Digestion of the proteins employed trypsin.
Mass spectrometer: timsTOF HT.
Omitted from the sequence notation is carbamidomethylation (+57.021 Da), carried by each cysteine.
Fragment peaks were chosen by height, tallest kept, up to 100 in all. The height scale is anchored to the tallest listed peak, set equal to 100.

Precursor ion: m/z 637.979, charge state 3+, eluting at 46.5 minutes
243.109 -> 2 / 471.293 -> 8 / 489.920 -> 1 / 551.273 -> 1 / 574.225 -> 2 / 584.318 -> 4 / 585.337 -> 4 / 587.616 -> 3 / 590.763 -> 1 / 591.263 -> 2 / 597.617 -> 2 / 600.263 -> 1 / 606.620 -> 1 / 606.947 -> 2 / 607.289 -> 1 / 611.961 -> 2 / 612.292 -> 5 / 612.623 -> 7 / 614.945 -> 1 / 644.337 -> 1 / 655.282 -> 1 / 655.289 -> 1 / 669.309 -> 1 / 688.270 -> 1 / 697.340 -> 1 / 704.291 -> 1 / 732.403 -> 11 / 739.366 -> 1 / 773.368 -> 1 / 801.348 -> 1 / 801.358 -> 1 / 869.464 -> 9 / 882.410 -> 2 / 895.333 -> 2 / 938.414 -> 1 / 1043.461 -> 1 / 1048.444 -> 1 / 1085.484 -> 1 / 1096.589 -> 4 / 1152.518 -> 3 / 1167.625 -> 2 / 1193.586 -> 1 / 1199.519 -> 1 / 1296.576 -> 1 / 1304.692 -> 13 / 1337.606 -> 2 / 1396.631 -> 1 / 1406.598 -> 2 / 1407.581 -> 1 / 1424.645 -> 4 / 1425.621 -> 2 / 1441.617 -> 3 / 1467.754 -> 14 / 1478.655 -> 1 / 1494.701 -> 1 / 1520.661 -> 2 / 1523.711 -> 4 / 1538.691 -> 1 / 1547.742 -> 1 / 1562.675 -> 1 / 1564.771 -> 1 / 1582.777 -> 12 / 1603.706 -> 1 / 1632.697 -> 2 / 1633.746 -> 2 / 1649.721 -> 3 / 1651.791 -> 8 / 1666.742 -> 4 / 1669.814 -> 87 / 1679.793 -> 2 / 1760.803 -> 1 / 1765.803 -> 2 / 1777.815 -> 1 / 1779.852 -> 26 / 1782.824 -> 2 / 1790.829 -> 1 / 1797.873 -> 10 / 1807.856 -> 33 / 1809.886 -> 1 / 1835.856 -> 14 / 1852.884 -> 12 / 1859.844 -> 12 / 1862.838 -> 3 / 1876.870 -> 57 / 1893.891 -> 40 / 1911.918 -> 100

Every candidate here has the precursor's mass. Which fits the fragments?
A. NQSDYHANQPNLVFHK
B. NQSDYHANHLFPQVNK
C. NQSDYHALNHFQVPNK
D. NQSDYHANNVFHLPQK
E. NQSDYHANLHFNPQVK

E

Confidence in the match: 0.99
Identified fragments:
  471.293 y4
  585.337 y5
  732.403 y6
  869.464 y7
  1096.589 y9
  1167.625 y10
  584.318 y10(2+)
  1304.692 y11
  1467.754 y12
  1582.777 y13
  1669.814 y14
  1797.873 y15
  243.109 b2
  1043.461 b9
  590.763 b10(2+)
  1441.617 b12
  1538.691 b13
  1666.742 b14
  1765.803 b15
  644.337 y11-NH3(2+)
  1564.771 y13-H2O
  1651.791 y14-H2O
  1779.852 y15-H2O
  655.289 b11-H2O(2+)
  1520.661 b13-H2O
  1649.721 b14-NH3
  1911.918 p